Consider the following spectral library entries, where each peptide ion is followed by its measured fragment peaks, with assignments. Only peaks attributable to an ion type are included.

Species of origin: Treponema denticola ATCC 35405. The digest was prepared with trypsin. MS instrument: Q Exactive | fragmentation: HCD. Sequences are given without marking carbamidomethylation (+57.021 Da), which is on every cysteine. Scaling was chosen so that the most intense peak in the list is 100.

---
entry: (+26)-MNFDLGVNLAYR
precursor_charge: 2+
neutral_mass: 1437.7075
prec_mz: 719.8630
mzs: [120.081, 129.102, 130.069, 136.076, 157.098, 158.064, 158.092, 171.114, 175.119, 200.140, 201.124, 207.113, 214.119, 228.134, 229.119, 235.108, 244.112, 263.103, 271.140, 272.107, 286.140, 299.170, 321.156, 327.202, 338.183, 384.225, 391.180, 392.193, 402.148, 409.219, 419.174, 433.211, 505.280, 517.176, 522.305, 534.202, 619.322, 636.347, 687.279, 704.303, 735.416, 775.411, 792.437, 888.488, 905.521, 1003.519, 1020.548, 1150.589, 1167.618, 1264.615, 1281.658]
intensities: [27, 11, 100, 13, 2, 15, 5, 2, 30, 3, 4, 4, 3, 9, 2, 4, 33, 3, 11, 88, 4, 6, 11, 2, 9, 7, 3, 6, 4, 11, 9, 2, 2, 19, 7, 25, 8, 20, 2, 2, 13, 3, 74, 2, 57, 3, 34, 2, 29, 2, 7]
ann: ["Imm-F", "int(GV-CO)", "a1", "Imm-Y", "int(GV)", "b1", "y1-NH3", "int(LG)", "y1", "int(NL-CO)", "int(DL-CO)", "int(AY-CO)", "int(VN)", "int(NL)", "int(DL)", "int(AY)", "a2", "int(FD)", "int(GVN)", "b2", "int(DLG)", "int(NLA)", "y2-NH3", "int(VNL)", "y2", "int(LGVN)", "a3", "y3-NH3", "b3-NH3", "y3", "b3", "int(FDLG)", "y4-NH3", "b4-NH3", "y4", "b4", "y5-NH3", "y5", "b6-NH3", "b6", "y6", "y7-NH3", "y7", "y8-NH3", "y8", "y9-NH3", "y9", "y10-NH3", "y10", "b11", "y11"]
Match confidence: 0.90

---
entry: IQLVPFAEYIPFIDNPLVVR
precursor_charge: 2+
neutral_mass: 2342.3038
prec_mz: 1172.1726
mzs: [120.081, 136.076, 175.119, 197.128, 201.087, 211.144, 214.155, 217.134, 225.124, 229.119, 242.150, 245.129, 249.160, 274.188, 277.155, 293.114, 310.213, 316.166, 325.189, 341.218, 355.234, 364.148, 424.256, 440.218, 445.209, 454.302, 473.239, 583.396, 587.281, 608.272, 680.410, 697.436, 721.355, 812.463, 1072.620, 1152.638, 1169.669, 1282.750, 1445.820, 1574.859, 1645.898, 1646.890, 1890.023, 1891.019]
intensities: [4, 6, 13, 2, 2, 3, 4, 9, 9, 2, 100, 11, 3, 2, 4, 2, 3, 11, 2, 8, 54, 3, 2, 2, 13, 3, 2, 5, 3, 14, 2, 39, 6, 4, 2, 2, 44, 8, 7, 5, 4, 4, 34, 44]
ann: ["Imm-F", "Imm-Y", "y1", "int(VP)", "int(AE)", "int(IP)", "a2", "int(PF-CO)", "b2-NH3", "int(ID)", "b2", "int(PF)", "int(YI-CO)", "y2", "int(YI)", "int(EY)", "int(LVP)", "int(PFA)", "int(NPL)", "int(QLV)", "b3", "int(AEY)", "int(NPLV)", "int(IDNP)", "int(PFAE)", "b4", "int(PFID)", "y5", "int(PFIDN)", "int(PFAEY)", "b6-H2O", "y6", "int(PFAEYI)", "y7", "y9", "y10-NH3", "y10", "y11", "y12", "y13", "y14", "b14", "y16", "y16+i"]
Match confidence: 0.90

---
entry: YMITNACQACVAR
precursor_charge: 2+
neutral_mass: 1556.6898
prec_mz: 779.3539
mzs: [133.043, 136.076, 158.093, 171.112, 175.119, 187.144, 197.128, 198.088, 215.139, 216.098, 217.137, 229.132, 232.075, 245.132, 246.156, 267.116, 287.134, 295.111, 311.172, 329.182, 345.225, 346.179, 360.134, 408.195, 431.168, 488.231, 505.258, 576.296, 687.326, 704.353, 847.349, 864.380, 935.419, 1032.435, 1049.459, 1132.496, 1133.485, 1150.510, 1246.571, 1263.593]
intensities: [6, 62, 6, 3, 32, 7, 5, 5, 19, 10, 8, 2, 2, 4, 13, 100, 11, 52, 3, 5, 6, 3, 8, 5, 2, 3, 15, 18, 5, 19, 2, 49, 38, 5, 39, 5, 8, 68, 2, 30]
ann: ["Imm-C(cam)", "Imm-Y", "y1-NH3", "int(VA)", "y1", "int(IT-CO)", "int(IT-H2O)", "int(TN-H2O)", "int(IT)", "int(TN)", "int(MI-CO)", "y2-NH3", "int(AC)", "int(MI)", "y2", "a2", "int(TNA)", "b2", "int(ITN-H2O)", "int(ITN)", "y3", "int(MIT)", "int(ACQ)", "b3", "int(ACQA)", "y4-NH3", "y4", "y5", "y6-NH3", "y6", "y7-NH3", "y7", "y8", "y9-NH3", "y9", "y10-H2O", "y10-NH3", "y10", "y11-NH3", "y11"]
Match confidence: 0.99